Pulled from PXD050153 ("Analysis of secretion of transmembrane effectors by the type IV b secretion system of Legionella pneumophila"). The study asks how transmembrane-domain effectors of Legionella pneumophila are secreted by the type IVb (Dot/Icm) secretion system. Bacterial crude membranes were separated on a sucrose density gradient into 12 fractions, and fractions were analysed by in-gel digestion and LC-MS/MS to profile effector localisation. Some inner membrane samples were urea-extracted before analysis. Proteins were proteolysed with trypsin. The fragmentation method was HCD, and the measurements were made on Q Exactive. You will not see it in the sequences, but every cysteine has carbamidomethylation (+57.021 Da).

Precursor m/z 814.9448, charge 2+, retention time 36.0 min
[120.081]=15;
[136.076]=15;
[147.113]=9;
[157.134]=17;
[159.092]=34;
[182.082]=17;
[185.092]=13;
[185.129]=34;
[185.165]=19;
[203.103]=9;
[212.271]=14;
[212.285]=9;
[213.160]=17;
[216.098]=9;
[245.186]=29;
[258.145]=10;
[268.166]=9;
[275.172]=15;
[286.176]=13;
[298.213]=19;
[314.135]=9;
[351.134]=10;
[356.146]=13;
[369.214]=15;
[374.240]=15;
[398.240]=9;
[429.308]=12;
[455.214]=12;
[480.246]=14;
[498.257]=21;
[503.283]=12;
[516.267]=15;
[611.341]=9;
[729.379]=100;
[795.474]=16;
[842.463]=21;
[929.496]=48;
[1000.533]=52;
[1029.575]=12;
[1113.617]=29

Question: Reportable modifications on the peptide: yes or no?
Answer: No modifications to list.

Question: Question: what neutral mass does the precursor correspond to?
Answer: The neutral mass is 1627.875 Da, from (m/z − 1.00728) × 2.

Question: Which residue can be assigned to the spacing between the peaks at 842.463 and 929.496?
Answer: The spacing comes out at 87.033. That corresponds to serine (S), residue mass 87.032.

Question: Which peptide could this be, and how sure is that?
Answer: ALTTELASLPEEVQK (confidence 99%)

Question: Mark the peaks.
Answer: y1 at 147.11, a2 at 157.13, int TT-H2O at 185.09, b2 at 185.13, int TT at 203.10, y2-NH3 at 258.15, b3-H2O at 268.17, y2 at 275.17, b3 at 286.18, int PEE at 356.15, b4-H2O at 369.21, y3 at 374.24, int PEEV at 455.21, b5-H2O at 498.26, y4 at 503.28, b5 at 516.27, b6-H2O at 611.34, y6 at 729.38, y7 at 842.46, y8 at 929.50, y9 at 1000.53, y10 at 1113.62

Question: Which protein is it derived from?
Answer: NADH-quinone oxidoreductase (JBJ86_04390, A0AAN5PEI8), residues 437 to 451 (other genes whose proteins hold it: 1).

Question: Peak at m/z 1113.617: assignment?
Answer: The identity of the m/z 1113.617 peak is y10: the last 10 residues (LASLPEEVQK), charge 1+.

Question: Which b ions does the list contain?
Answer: b2, b3 and b5.